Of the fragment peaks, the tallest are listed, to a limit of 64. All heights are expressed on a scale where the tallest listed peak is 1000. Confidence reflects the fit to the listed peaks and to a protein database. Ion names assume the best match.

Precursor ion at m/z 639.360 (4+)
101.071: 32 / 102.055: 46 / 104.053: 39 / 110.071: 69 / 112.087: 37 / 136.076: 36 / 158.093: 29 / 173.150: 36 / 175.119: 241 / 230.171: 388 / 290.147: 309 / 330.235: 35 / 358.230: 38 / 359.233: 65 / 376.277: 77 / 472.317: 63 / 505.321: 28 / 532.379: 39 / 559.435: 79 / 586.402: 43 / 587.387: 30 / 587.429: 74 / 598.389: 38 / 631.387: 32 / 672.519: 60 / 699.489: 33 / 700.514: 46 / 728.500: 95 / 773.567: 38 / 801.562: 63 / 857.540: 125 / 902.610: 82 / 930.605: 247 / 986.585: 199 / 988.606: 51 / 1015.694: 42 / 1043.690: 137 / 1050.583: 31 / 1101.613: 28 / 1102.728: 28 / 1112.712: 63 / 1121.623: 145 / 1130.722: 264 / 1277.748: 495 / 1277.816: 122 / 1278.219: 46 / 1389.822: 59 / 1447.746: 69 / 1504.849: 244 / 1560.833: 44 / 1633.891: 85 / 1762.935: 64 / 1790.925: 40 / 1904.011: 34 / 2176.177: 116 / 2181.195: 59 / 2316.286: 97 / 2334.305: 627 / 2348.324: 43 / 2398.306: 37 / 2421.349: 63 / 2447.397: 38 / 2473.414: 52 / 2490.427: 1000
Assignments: 175.119 (y1), 532.379 (y2), 1050.583 (y6), 587.429 (b1), 700.514 (b2), 801.562 (b3), 930.605 (b4), 1043.690 (b5), 1130.722 (b6), 631.387 (b7^2+), 1389.822 (b8), 1504.849 (b9), 1633.891 (b10), 1762.935 (b11), 158.093 (y1-NH3), 728.500 (y4-CH4SO), 857.540 (y5-CH4SO), 986.585 (y6-CH4SO), 1101.613 (y7-CH4SO), 1447.746 (y10-CH4SO), 1560.833 (y11-CH4SO), 1790.925 (y13-CH4SO), 1904.011 (y14-CH4SO), 1112.712 (b6-H2O), 559.435 (a1), 672.519 (a2), 773.567 (a3), 902.610 (a4), 1015.694 (a5), 1102.728 (a6), 101.071 (imm Q), 102.055 (imm E), 104.053 (imm M), 112.087 (imm R-NH3), 230.171 (cleaved tag)
Call: (tmt)-K(tmt)LTELSMQDEELM(ox)K(tmt)R
Probability: 99%
Runners-up: none
Matched intensity: 45% | Source protein: Mitochondrial import inner membrane translocase subunit Tim10 (TIMM10, P62072) | Observed mass: 2553.411 Da

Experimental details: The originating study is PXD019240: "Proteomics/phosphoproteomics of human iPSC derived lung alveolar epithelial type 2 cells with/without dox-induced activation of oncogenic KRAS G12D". The analysed material came from Homo sapiens. Conditions of this sample: strain: iPSC line with NKX2-1 GFP and SFTPC tdTomato reporters; material: iPSC-derived alveolar epithelial type 2 cells; genotype: doxycycline-inducible KRAS G12D in AAVS1; extract: whole proteome; tmt mix: doxycycline vs vehicle. The digesting enzyme was trypsin. Source instrument: Q Exactive HF-X. Note that fragments of known charge are reported as if singly charged.